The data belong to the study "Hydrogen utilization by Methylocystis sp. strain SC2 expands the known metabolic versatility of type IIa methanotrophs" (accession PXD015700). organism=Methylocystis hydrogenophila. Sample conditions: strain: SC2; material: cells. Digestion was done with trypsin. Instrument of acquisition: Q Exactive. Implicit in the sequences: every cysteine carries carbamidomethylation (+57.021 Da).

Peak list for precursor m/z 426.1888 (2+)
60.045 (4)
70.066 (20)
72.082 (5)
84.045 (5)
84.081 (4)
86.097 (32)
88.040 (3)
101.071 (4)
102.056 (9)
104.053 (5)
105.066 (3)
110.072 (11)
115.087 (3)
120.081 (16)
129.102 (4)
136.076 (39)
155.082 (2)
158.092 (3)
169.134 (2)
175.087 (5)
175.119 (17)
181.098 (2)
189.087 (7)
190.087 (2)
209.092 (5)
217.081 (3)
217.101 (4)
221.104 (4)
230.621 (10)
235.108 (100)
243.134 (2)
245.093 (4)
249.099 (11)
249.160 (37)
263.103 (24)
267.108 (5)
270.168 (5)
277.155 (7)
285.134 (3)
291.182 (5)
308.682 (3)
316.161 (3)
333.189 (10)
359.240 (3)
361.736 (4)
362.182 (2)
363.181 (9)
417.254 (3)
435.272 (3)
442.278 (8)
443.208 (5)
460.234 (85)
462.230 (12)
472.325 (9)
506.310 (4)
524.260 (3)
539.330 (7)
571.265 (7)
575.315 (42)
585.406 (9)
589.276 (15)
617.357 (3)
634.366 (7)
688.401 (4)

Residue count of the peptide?
Length: 7 residues.

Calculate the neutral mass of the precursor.
Neutral mass: 850.363 Da; formula: (m/z − 1.00728) × 2.

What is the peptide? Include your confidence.
1. DFEPGMR - strong

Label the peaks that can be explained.
- 175.12: y1
- 363.18: y3
- 460.23: y4
- 230.62: y4(2+)
- 589.28: y5
- 263.10: b2
- 158.09: y1-17
- 443.21: y4-17
- 571.27: y5-18
- 245.09: b2-18
- 88.04: a1
- 235.11: a2
- 155.08: PG internal
- 70.07: immonium P
- 84.05: immonium E-18
- 102.06: immonium E
- 104.05: immonium M
- 120.08: immonium F
Probable co-eluting peptide: YIIETGR [z=2] - b2 277.16, y3 333.19, y4 462.23, y5 575.32, y6 688.40